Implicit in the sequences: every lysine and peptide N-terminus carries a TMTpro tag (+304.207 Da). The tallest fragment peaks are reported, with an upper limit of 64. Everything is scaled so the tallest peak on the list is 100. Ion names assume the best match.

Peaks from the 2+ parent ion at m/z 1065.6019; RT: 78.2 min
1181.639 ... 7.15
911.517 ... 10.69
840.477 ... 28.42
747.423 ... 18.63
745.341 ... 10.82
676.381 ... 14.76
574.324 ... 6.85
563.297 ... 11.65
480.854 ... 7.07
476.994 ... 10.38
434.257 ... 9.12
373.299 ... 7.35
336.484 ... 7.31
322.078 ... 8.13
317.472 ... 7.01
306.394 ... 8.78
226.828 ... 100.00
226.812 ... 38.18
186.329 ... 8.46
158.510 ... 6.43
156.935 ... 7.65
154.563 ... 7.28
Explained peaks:
ion	m/z
b1+	434.26
b2+	563.30
b3+	676.38
b4+	747.42
y4+	840.48
y5+	911.52
Peptide call: EEIAPVYLAPEYK, very high
Mods: only the fixed ones
Chemical formula: C88[13C]14H158N16[15N]4O28
Mass error: -0.6 ppm
Share of listed intensity explained: 27%
Source protein: Acetyl-CoA acyltransferase (Bd1835, Q6MM13)
Measured neutral mass: 2129.189 Da

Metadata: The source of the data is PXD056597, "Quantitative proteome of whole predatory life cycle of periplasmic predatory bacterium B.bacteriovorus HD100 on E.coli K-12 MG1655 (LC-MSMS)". Biological source: Bdellovibrio bacteriovorus HD100. Proteolysis was carried out with trypsin. The instrument in this experiment was Orbitrap Fusion Lumos.